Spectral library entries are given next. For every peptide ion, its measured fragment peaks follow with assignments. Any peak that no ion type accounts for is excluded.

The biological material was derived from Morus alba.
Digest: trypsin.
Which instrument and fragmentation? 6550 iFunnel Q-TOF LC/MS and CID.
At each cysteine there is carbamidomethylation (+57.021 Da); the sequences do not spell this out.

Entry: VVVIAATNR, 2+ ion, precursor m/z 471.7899
BEGIN PEAKS
72.080 / 26 imm V
86.094 / 6 imm L/I
171.149 / 97 a2
185.164 / 18 VI-CO internal
199.142 / 100 b2
213.158 / 11 VI internal
298.213 / 33 b3
323.182 / 6 y6²⁺
372.720 / 27 y7²⁺
383.264 / 18 VVIA internal
411.294 / 17 b4
461.247 / 25 y4
463.273 / 6 parent-NH3²⁺
532.284 / 42 y5
645.366 / 59 y6
744.431 / 41 y7
END PEAKS
Confidence: high